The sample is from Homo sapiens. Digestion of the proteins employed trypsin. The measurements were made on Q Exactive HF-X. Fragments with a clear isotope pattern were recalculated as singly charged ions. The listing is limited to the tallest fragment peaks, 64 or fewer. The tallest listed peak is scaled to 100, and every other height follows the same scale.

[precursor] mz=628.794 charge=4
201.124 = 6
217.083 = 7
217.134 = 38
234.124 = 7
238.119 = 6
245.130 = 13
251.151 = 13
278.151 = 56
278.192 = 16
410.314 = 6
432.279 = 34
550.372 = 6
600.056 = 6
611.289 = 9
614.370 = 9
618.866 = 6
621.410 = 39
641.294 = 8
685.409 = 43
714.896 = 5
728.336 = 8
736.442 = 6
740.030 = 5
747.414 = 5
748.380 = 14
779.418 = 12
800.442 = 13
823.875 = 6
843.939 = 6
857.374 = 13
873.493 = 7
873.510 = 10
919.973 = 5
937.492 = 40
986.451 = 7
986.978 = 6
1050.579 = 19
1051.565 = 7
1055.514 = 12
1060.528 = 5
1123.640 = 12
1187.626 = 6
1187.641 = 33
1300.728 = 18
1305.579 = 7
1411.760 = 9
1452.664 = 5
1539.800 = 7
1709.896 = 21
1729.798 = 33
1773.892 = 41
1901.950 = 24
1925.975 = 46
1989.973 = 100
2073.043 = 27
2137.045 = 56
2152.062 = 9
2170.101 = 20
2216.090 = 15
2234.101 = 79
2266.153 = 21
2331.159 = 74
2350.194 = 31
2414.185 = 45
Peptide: T[Phospho]PPFSESEEQLHLHDAGM[Oxidation]K[Label:2H(4)]PR[Label:13C(6)]
ID confidence: 0.75
Alternative assignments: TPPFS[Phospho]ESEEQLHLHDAGM[Oxidation]K[Label:2H(4)]PR[Label:13C(6)], probability 0.15; TPPFSES[Phospho]EEQLHLHDAGM[Oxidation]K[Label:2H(4)]PR[Label:13C(6)], probability 0.10
The site of the modification is ambiguous.
Organism: Homo sapiens; Observed mass: 2511.147 Da
What each peak is for the first candidate: internal SE 217.083, internal PF-CO 217.134, internal PF 245.130, internal LH 251.151, b3-H3PO4 278.151, y2 278.192, y3 410.314, y5-CH4SO 550.372, y5 614.370, y6-CH4SO 621.410, b6-H3PO4 641.294, y6 685.409, y12^2 714.896, b7-H3PO4 728.336, y7-CH4SO 736.442, y13-CH4SO^2 747.414, y13^2 779.418, y7 800.442, y14^2 843.939, b8-H3PO4 857.374, y8-CH4SO 873.493, y8 937.492, y17-NH3^2 986.978, y9 1050.579, y10-CH4SO 1123.640, y10 1187.641, y11 1300.728, y12-NH3 1411.760, y15-CH4SO 1709.896, b15-H3PO4 1729.798, y15 1773.892, y17-CH4SO 1925.975, y17 1989.973, y18-CH4SO 2073.043, y18 2137.045, y19-CH4SO 2170.101, y19-H2O 2216.090, y19 2234.101, y20 2331.159